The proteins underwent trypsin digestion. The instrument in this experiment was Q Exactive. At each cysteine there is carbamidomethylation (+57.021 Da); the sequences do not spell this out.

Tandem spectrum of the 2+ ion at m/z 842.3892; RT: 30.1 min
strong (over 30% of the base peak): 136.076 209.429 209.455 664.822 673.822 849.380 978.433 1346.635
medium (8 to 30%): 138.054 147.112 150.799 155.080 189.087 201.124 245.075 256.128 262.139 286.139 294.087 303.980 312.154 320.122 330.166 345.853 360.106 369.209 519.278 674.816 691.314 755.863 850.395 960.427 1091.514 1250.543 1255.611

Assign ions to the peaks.
147.112: y1, 262.139: y2, 519.278: y5, 691.314: y7, 849.380: y9, 978.433: y10, 1091.514: y11, 1346.635: y14, 673.822: y14++, 960.427: y10-H2O, 664.822: y14-H2O++, 320.122: b3-H2O, 155.080: internal PG, 256.128: internal PGT, 369.209: internal PGTI, 136.076: Imm-Y

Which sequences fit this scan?
SSYPGTIEGTGDASVDK, probability 99%

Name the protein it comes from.
Saposin B-type domain-containing protein (DDB_G0272785, Q86B07), residues 209 to 225.

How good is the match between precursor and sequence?
The deviation from the calculated m/z of 842.3890 is +0.2 ppm.

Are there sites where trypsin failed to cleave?
None.